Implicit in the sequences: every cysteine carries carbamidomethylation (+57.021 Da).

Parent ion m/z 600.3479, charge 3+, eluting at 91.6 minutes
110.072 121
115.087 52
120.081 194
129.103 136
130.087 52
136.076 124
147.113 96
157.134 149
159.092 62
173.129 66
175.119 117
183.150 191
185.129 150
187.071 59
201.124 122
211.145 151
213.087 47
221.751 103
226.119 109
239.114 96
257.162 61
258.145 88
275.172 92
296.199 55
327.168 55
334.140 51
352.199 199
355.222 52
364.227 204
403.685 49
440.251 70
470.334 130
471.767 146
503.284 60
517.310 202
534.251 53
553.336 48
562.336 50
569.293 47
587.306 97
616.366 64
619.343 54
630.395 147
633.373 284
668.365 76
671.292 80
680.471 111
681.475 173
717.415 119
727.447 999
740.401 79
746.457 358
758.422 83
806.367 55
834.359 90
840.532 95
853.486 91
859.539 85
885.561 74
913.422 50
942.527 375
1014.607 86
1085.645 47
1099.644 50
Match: LSLSN[Deamidated]AISTALPLTQLR [99%]
PTMs: deamidation on N5
Error: +1.0 ppm
Explained intensity: 31%
Bond coverage: 8 of 16
Source protein: Cytoplasmic dynein 1 heavy chain 1 (DYNC1H1, Q14204)
Order not fixed by the main ion series: L1-S2, L3-A6, S8-A10, T14-L16
Ion assignments:
110.072 121 unknown
115.087 52 unknown
120.081 194 unknown
129.103 136 unknown
130.087 52 unknown
136.076 124 unknown
147.113 96 unknown
157.134 149 unknown
159.092 62 unknown
173.129 66 a2
175.119 117 y1
183.150 191 unknown
185.129 150 unknown
187.071 59 unknown
201.124 122 b2
211.145 151 unknown
213.087 47 unknown
221.751 103 unknown
226.119 109 unknown
239.114 96 unknown
257.162 61 unknown
258.145 88 unknown
275.172 92 unknown
296.199 55 b3-H2O
327.168 55 unknown
334.140 51 unknown
352.199 199 unknown
355.222 52 y6-H2O^2
364.227 204 y6^2
403.685 49 unknown
440.251 70 internal-PLTQ
470.334 130 unknown
471.767 146 unknown
503.284 60 unknown
517.310 202 y4
534.251 53 unknown
553.336 48 internal-PLTQL
562.336 50 unknown
569.293 47 b6-H2O
587.306 97 b6
616.366 64 unknown
619.343 54 unknown
630.395 147 y5
633.373 284 unknown
668.365 76 unknown
671.292 80 unknown
680.471 111 unknown
681.475 173 unknown
717.415 119 unknown
727.447 999 y6
740.401 79 unknown
746.457 358 unknown
758.422 83 unknown
806.367 55 unknown
834.359 90 unknown
840.532 95 y7
853.486 91 unknown
859.539 85 unknown
885.561 74 unknown
913.422 50 unknown
942.527 375 unknown
1014.607 86 unknown
1085.645 47 unknown
1099.644 50 y10

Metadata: Origin (species): Homo sapiens. Recorded for this sample: material: kidney tissue; method: LC-MS/MS, Q Exactive HF. Digestion was done with trypsin. Ions fragmented via HCD.